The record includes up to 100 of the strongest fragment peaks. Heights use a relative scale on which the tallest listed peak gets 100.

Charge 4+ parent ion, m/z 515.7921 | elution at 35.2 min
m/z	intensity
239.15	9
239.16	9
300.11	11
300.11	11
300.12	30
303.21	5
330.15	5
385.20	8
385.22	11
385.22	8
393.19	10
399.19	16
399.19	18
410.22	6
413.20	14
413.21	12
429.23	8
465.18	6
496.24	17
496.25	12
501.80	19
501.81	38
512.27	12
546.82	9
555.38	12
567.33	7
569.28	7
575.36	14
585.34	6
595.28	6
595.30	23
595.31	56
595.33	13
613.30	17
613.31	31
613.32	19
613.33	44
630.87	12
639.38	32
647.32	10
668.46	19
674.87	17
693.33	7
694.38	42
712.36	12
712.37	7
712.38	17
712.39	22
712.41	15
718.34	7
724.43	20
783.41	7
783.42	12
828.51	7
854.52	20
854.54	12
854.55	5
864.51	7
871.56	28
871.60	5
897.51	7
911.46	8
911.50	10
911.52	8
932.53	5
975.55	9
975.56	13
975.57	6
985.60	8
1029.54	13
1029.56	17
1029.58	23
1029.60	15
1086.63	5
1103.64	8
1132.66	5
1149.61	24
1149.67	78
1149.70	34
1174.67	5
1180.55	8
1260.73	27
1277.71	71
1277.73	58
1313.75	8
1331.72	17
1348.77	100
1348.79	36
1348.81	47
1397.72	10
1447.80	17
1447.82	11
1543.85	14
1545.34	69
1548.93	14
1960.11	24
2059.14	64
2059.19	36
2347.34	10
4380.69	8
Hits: {"VPSDITVAQFMWIIRKR": "99%"}
Formula: C95H154N26O23S
Calculated mass: 2059.1401 Da
Backbone bonds with an ion: 10 of 16
Observed mass: 2059.139 Da
Residues the ladder does not order: V1-P2, S3-D4, W12-R15, K16-R17
Assigned peaks: 1348.77: y10, 1149.67: y8, 1277.73: y9, 595.31: b6-H2O, 694.38: b7-H2O, 501.81: y7++, 639.38: y9++, 300.12: int(PSD), 871.56: y6, 1260.73: y9-NH3, 712.39: b7, 724.43: y11++, 613.32: b6, 668.46: y5-NH3, 674.87: y10++, 1331.72: y10-NH3, 399.19: b4, 1548.93: y12, 413.20: int(PSDI), 512.27: b5, 854.54: y6-NH3, 783.42: b8, 630.87: y9-NH3++, 555.38: y4-NH3, 1447.82: y11, 911.50: b9, 429.23: int(DITV), 985.60: y7-NH3, 1132.66: y8-NH3, 303.21: y2, 932.53: y15++

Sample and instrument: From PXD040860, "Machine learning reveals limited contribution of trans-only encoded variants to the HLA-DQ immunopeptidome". The sample originates from Homo sapiens. Recorded for this sample: run type: fraction series; strain: IHW09013; material: HLA-homozygous B lymphoblastoid cells; medium: RPMI with 15% fetal bovine serum and sodium pyruvate; extract: HLA-DQ-bound peptides (SPVL3 antibody affinity eluate); fraction: RP-HPLC fraction 26. Which protease was used? None; the peptides were measured undigested. The experiment used TripleTOF 5600 as its mass spectrometer.